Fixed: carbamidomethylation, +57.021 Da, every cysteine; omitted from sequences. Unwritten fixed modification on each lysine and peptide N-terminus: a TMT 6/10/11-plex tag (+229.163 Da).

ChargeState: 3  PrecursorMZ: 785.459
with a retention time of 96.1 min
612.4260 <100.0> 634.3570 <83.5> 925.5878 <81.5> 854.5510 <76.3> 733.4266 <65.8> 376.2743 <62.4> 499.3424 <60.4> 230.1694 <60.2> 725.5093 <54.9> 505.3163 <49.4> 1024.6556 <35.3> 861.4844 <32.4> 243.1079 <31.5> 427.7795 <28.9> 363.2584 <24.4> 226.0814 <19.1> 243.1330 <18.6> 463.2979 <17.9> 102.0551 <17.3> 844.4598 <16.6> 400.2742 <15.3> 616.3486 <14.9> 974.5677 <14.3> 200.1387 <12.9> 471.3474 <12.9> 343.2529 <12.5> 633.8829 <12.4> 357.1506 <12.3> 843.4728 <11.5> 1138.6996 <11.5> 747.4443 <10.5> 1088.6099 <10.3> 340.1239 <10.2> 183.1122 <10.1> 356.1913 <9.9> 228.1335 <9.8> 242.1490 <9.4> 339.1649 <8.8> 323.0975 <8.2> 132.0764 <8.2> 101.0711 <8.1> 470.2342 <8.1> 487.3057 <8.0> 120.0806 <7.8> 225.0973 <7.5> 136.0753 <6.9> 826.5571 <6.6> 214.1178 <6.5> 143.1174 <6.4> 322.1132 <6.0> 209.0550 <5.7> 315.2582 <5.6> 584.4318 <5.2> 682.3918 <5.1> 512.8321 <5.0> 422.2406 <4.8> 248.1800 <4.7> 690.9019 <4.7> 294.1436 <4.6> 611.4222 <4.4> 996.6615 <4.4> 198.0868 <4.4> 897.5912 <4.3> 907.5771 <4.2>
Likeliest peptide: LGVILEAVNQNLQVEEK - very high
Calculated monoisotopic mass: 2353.3623 Da
Backbone bonds with an ion: 16 of 16
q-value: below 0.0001
Source protein: Gamma-parvin (Parvg, Q9ERD8)
Fragment annotation:
612.4260 <100.0>[b4] 634.3570 <83.5>[y3] 925.5878 <81.5>[b7] 854.5510 <76.3>[b6] 733.4266 <65.8>[y4] 376.2743 <62.4>[y1] 499.3424 <60.4>[b3] 230.1694 <60.2>[tag ion] 725.5093 <54.9>[b5] 505.3163 <49.4>[y2] 1024.6556 <35.3>[b8] 861.4844 <32.4>[y5] 243.1079 <31.5>[internal NQ] 427.7795 <28.9>[unknown] 363.2584 <24.4>[unknown] 226.0814 <19.1>[unknown] 243.1330 <18.6>[internal LE] 463.2979 <17.9>[unknown] 102.0551 <17.3>[immonium E] 844.4598 <16.6>[y5-NH3] 400.2742 <15.3>[b2] 616.3486 <14.9>[y3-H2O] 974.5677 <14.3>[y6] 200.1387 <12.9>[internal NL-CO] 471.3474 <12.9>[a3] 343.2529 <12.5>[b1] 633.8829 <12.4>[unknown] 357.1506 <12.3>[internal NQN] 843.4728 <11.5>[y5-H2O] 1138.6996 <11.5>[b9] 747.4443 <10.5>[unknown] 1088.6099 <10.3>[y7] 340.1239 <10.2>[unknown] 183.1122 <10.1>[unknown] 356.1913 <9.9>[internal QNL] 228.1335 <9.8>[internal NL] 242.1490 <9.4>[internal LQ] 339.1649 <8.8>[unknown] 323.0975 <8.2>[unknown] 132.0764 <8.2>[unknown] 101.0711 <8.1>[immonium Q] 470.2342 <8.1>[internal NQNL] 487.3057 <8.0>[y2-H2O] 120.0806 <7.8>[unknown] 225.0973 <7.5>[unknown] 136.0753 <6.9>[unknown] 826.5571 <6.6>[a6] 214.1178 <6.5>[internal VN] 143.1174 <6.4>[unknown] 322.1132 <6.0>[unknown] 209.0550 <5.7>[unknown] 315.2582 <5.6>[a1] 584.4318 <5.2>[a4] 682.3918 <5.1>[unknown] 512.8321 <5.0>[unknown] 422.2406 <4.8>[y5-H2O²⁺] 248.1800 <4.7>[unknown] 690.9019 <4.7>[unknown] 294.1436 <4.6>[unknown] 611.4222 <4.4>[unknown] 996.6615 <4.4>[a8] 198.0868 <4.4>[unknown] 897.5912 <4.3>[a7] 907.5771 <4.2>[b7-H2O]

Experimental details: The sample material stems from Mus musculus. The sample: material: CD4+ T cell blasts; extract: streptavidin affinity purification; mixed: p110δ-AviTag vs control pull-down, unstimulated vs TCR-stimulated. Protein digestion was performed with trypsin. Acquired on Q Exactive Plus with HCD.